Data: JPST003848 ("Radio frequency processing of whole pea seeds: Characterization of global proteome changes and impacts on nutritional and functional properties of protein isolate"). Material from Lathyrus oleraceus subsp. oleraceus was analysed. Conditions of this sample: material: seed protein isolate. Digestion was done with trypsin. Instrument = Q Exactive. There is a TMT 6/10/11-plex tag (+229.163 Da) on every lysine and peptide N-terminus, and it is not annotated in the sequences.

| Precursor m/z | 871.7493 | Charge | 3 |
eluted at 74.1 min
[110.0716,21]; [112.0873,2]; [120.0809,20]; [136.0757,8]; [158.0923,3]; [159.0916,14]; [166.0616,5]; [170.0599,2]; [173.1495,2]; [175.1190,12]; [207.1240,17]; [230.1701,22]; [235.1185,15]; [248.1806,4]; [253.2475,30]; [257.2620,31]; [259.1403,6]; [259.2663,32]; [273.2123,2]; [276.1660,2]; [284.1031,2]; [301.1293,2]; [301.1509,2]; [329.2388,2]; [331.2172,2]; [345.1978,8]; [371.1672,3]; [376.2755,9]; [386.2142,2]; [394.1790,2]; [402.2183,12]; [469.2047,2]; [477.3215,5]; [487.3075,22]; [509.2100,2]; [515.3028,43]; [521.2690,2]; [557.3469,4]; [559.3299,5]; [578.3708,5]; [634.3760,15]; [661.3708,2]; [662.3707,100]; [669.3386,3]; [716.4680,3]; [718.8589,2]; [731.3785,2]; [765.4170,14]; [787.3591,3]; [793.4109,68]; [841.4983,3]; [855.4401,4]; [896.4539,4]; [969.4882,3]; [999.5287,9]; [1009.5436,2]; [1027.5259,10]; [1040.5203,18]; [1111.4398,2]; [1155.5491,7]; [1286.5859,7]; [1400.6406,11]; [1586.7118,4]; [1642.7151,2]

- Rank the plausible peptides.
  DGIFMPHWNMN(deam)ANSVMYVTR
ID confidence: 99%

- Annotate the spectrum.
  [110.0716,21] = Imm-H; [112.0873,2] = Imm-R-17; [120.0809,20] = Imm-F; [136.0757,8] = Imm-Y; [158.0923,3] = y1-17; [159.0916,14] = Imm-W; [166.0616,5] = none; [170.0599,2] = none; [173.1495,2] = none; [175.1190,12] = y1; [207.1240,17] = int. PH-28; [230.1701,22] = cleaved tag; [235.1185,15] = int. PH; [248.1806,4] = none; [253.2475,30] = none; [257.2620,31] = none; [259.1403,6] = y2-17; [259.2663,32] = none; [273.2123,2] = none; [276.1660,2] = y2; [284.1031,2] = none; [301.1293,2] = int. WN; [301.1509,2] = int. NSV; [329.2388,2] = none; [331.2172,2] = none; [345.1978,8] = b1; [371.1672,3] = none; [376.2755,9] = none; [386.2142,2] = none; [394.1790,2] = int. VMY; [402.2183,12] = b2; [469.2047,2] = none; [477.3215,5] = none; [487.3075,22] = a3; [509.2100,2] = none; [515.3028,43] = b3; [521.2690,2] = y4-17; [557.3469,4] = none; [559.3299,5] = none; [578.3708,5] = none; [634.3760,15] = a4; [661.3708,2] = none; [662.3707,100] = b4; [669.3386,3] = y5; [716.4680,3] = none; [718.8589,2] = none; [731.3785,2] = none; [765.4170,14] = a5; [787.3591,3] = b11^2+; [793.4109,68] = b5; [841.4983,3] = none; [855.4401,4] = y7; [896.4539,4] = none; [969.4882,3] = y8; [999.5287,9] = a7; [1009.5436,2] = none; [1027.5259,10] = b7; [1040.5203,18] = y9; [1111.4398,2] = none; [1155.5491,7] = y10; [1286.5859,7] = y11; [1400.6406,11] = y12; [1586.7118,4] = y13; [1642.7151,2] = none